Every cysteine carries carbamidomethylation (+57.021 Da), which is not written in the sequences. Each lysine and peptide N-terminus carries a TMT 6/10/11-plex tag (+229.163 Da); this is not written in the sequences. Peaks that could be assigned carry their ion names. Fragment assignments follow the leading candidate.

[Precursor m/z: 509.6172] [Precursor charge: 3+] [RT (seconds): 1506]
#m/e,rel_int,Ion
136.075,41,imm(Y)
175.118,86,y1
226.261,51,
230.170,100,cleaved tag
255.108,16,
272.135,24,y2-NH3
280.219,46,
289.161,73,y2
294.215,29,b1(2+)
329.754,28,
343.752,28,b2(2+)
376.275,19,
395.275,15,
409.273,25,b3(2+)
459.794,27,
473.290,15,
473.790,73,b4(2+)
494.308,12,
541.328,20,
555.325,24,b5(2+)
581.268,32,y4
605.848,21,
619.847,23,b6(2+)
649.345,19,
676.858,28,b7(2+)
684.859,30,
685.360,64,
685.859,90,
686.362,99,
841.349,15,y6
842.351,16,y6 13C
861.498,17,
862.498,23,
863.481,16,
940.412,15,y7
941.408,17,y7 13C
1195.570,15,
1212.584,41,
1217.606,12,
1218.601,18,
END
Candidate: KVMEYENR [confident, 99%]
Modified residues: only the fixed ones
Molecular formula: C61[13C]8H113N15[15N]2O19S
Matched intensity: 48%
Backbone bonds with an ion: 7 of 7
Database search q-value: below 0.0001
Taxon: Homo sapiens
Neutral mass: 1525.830 Da

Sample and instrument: This sample is of Homo sapiens origin. Experimental condition: strain: SaOS-2; material: osteosarcoma cells; tmt mix: MST4 overexpression and empty vector control, three replicates each. The protein sample was treated with trypsin for digestion. Instrument: Orbitrap Fusion; fragmentation: HCD.